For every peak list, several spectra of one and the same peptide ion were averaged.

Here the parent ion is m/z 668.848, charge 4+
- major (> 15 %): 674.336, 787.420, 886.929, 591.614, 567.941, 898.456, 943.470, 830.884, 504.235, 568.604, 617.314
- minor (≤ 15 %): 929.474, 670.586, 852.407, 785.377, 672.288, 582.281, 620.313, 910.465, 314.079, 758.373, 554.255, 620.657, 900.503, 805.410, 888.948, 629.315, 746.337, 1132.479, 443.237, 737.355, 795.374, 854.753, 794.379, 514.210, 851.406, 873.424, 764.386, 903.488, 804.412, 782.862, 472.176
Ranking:
#1 IPC[Carbamidomethyl]VDSILLTHEHADAILGLDDVR (strong)
Elemental formula: C116H190N32O38S | Matched intensity: 63% | Order taken from the database: I1-S6, L9-H13, A14-D15, D21-R24
What each peak is: int PC[Carbamidomethyl]VD (472.176); y4 (504.235); b15+++ (567.941); b16+++ (591.614); y5 (617.314); b17+++ (629.315); b6 (672.288); y6 (674.336); b13++ (758.373); b7 (785.377); y7 (787.420); b15++ (851.406); b16++ (886.929); b8 (898.456); y8 (900.503); b17++ (943.470)

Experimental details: The biological source of the sample is Zea mays. Dissociation method: CID.